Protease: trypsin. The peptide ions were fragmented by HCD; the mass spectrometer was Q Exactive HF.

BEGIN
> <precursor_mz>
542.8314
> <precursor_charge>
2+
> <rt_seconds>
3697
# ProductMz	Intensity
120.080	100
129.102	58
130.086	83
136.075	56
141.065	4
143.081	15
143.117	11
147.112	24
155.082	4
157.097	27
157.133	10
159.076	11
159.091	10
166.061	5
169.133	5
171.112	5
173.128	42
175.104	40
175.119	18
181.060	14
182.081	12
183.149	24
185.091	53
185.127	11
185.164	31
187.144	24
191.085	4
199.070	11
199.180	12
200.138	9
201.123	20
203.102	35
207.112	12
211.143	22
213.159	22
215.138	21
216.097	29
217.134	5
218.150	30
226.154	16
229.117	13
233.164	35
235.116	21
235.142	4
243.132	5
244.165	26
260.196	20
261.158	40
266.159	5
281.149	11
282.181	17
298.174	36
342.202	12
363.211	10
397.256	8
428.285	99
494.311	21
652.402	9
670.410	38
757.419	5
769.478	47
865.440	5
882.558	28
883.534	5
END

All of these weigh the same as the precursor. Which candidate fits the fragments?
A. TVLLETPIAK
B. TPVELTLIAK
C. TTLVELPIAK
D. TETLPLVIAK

Candidate C: TTLVELPIAK.

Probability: 99%
Peak annotations:
  147.112 y1
  218.150 y2
  428.285 y4
  670.410 y6
  769.478 y7
  882.558 y8
  203.102 b2
  129.102 y1-H2O
  130.086 y1-NH3
  200.138 y2-H2O
  201.123 y2-NH3
  652.402 y6-H2O
  185.091 b2-H2O
  298.174 b3-H2O
  175.104 a2
  282.181 internal PIA
  342.202 internal LVE